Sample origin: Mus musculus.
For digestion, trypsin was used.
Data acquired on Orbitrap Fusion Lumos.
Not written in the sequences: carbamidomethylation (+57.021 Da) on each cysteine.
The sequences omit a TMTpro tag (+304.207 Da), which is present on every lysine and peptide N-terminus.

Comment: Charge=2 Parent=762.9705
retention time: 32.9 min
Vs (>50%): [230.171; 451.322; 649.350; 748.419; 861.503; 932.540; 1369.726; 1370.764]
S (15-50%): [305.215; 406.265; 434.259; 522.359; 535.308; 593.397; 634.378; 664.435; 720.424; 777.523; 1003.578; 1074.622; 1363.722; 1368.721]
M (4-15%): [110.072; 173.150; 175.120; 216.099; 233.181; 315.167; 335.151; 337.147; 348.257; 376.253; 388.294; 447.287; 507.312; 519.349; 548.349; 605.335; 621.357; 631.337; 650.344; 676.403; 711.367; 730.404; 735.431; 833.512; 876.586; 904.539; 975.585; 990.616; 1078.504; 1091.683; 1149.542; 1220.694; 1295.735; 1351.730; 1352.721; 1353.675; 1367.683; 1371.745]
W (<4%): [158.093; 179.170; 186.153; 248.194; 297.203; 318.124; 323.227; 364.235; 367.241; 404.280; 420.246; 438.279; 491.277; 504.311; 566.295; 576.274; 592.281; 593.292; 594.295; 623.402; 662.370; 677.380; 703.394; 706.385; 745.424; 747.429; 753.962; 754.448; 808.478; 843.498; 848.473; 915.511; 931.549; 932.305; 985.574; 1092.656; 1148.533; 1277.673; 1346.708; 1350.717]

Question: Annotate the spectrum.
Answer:
| m/z | ion |
|---|---|
| 451.322 | y1 |
| 522.359 | y2 |
| 593.397 | y3 |
| 664.435 | y4 |
| 777.523 | y5 |
| 876.586 | y6 |
| 1091.683 | y8 |
| 434.259 | b1 |
| 535.308 | b2 |
| 649.350 | b3 |
| 748.419 | b4 |
| 861.503 | b5 |
| 932.540 | b6 |
| 1003.578 | b7 |
| 1074.622 | b8 |
| 631.337 | b3-H2O |
| 730.404 | b4-H2O |
| 843.498 | b5-H2O |
| 915.511 | b6-NH3 |
| 985.574 | b7-H2O |
| 406.265 | a1 |
| 507.312 | a2 |
| 621.357 | a3 |
| 720.424 | a4 |
| 833.512 | a5 |
| 975.585 | a7 |
| 753.962 | p-H2O^2+ |
| 754.448 | p-NH3^2+ |
| 216.099 | internal TN |
| 315.167 | internal TNV |
| 305.215 | intact tag |

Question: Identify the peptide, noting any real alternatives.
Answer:
1. ETNVLAAAK (confidence 99%)

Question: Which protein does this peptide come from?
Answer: STE20-like serine/threonine-protein kinase (Slk, O54988), residues 55 to 63.

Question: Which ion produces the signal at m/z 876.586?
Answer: The peak at m/z 876.586 is y6: the last 6 residues (VLAAAK), charge 1+.

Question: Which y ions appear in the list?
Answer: y1, y2, y3, y4, y5, y6 and y8.